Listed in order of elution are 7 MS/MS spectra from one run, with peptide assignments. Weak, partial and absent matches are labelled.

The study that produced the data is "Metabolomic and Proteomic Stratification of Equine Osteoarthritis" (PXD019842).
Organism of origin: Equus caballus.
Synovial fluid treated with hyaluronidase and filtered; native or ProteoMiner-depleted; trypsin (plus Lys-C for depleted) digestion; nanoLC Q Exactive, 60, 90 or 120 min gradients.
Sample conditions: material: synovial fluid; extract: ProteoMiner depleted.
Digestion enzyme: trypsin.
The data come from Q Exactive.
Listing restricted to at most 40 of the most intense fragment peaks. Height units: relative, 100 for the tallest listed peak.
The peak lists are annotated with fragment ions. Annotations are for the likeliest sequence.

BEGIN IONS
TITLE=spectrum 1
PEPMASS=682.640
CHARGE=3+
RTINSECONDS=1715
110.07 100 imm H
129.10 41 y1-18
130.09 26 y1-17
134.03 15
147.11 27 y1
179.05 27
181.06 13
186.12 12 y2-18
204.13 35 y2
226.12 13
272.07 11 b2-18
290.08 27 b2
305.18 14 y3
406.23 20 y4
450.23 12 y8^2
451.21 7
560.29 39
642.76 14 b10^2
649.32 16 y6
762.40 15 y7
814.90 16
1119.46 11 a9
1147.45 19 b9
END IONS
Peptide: C(cam)Q(deam)EPC(cam)RDTVHIQDTTGK
Certainty: probable
Competing matches: nothing close
Modified residues: carbamidomethylation on C1, deamidation on Q2 and carbamidomethylation on C5; Protein match: Fibrinogen gamma chain (FGG, F6W2Y1); Neutral mass: 2044.898 Da

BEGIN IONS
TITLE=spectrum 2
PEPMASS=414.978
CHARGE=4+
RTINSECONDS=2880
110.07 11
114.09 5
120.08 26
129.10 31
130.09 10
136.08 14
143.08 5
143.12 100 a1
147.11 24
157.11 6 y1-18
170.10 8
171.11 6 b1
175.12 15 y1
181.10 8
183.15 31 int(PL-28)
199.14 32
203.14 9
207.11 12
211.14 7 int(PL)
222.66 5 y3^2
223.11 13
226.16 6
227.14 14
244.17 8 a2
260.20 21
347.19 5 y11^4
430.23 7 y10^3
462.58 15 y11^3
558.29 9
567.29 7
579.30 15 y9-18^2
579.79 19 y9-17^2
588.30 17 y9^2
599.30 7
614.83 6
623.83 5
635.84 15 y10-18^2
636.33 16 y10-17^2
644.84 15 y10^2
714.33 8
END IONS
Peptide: (cam)-LTPLAEEMRDRLR
Certainty: probable
Competing matches: nothing close
Modified residues: carbamidomethylation on the N-terminus; Protein match: Apolipoprotein A-I (APOA1, A0A9L0RR06); Neutral mass: 1655.883 Da

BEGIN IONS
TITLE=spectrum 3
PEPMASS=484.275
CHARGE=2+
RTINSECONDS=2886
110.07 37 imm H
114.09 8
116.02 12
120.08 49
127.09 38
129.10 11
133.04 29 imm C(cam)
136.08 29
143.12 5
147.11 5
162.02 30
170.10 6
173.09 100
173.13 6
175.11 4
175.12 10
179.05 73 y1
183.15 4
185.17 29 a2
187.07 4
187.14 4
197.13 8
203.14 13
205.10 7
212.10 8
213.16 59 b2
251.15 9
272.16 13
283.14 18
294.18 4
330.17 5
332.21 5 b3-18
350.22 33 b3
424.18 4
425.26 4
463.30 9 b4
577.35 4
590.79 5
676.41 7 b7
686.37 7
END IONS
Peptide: IVHLVGGLC(cam)
Certainty: confident
Competing matches: nothing close
Modified residues: carbamidomethylation on C9; Protein match: Serpin family A member 3 (SERPINA3, F6ZLR1); Neutral mass: 966.535 Da

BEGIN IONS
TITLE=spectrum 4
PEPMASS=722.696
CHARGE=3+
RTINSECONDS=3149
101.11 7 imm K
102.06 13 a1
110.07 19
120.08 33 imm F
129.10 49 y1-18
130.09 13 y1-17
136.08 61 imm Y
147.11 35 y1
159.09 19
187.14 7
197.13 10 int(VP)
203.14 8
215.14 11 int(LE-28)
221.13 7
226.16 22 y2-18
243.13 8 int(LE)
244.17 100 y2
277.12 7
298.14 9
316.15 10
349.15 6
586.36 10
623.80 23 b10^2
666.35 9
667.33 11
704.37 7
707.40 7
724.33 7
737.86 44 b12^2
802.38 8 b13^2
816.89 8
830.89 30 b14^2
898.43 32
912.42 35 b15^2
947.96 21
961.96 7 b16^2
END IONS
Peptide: ERRPC(cam)FSALELDEGYVPK
Certainty: probable
Competing matches: nothing close
Modified residues: carbamidomethylation on C5; Protein match: Albumin (ALB, P35747); Neutral mass: 2165.066 Da

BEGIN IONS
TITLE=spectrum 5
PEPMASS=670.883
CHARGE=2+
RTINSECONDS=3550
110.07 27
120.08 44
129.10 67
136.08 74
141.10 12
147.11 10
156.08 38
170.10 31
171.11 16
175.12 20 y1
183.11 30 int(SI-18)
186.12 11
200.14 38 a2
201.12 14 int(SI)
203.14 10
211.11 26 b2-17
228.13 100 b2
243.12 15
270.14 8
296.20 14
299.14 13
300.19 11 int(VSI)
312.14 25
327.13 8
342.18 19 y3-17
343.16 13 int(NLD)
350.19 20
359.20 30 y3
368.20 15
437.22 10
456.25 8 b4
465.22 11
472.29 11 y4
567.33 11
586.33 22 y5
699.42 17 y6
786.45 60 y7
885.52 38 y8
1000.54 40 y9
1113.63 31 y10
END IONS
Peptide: LNLDVSINLPSR
Certainty: confident
Competing matches: nothing close
Modified residues: none; Protein match: Complement C3 (C3, A0A9L0RG95); Neutral mass: 1339.751 Da

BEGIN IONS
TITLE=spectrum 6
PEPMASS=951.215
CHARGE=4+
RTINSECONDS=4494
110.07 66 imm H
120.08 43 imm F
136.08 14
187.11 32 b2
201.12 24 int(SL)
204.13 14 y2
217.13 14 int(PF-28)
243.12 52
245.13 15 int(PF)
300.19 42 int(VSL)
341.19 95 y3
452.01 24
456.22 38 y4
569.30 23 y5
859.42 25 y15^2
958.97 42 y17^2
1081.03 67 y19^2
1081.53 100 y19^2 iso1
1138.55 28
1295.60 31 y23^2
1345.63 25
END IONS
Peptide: VSN(deam)GAGPMVVSLVADENPFAQGALRSEDC(cam)FILDHGK
Certainty: unlikely
Competing matches: VSNGAGPMVVSLVADEN(deam)PFAQGALRSEDC(cam)FILDHGK, unlikely
Neutral mass: 3800.831 Da

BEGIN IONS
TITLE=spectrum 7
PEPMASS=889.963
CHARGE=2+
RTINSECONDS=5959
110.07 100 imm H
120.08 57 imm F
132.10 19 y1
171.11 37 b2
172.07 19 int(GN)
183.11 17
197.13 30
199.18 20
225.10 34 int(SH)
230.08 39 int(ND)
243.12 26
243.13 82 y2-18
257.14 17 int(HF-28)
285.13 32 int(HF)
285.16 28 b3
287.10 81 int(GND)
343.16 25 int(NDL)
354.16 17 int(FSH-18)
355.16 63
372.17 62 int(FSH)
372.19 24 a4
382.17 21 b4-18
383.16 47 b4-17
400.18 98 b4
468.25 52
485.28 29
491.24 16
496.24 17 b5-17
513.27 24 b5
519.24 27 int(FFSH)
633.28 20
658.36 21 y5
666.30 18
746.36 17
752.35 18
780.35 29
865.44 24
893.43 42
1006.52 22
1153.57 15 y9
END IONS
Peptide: IGNDLLNFFSHFIEL
Certainty: confident
Competing matches: nothing close
Modified residues: none; Protein match: Apolipoprotein A-II (APOA2, P83704); Neutral mass: 1777.911 Da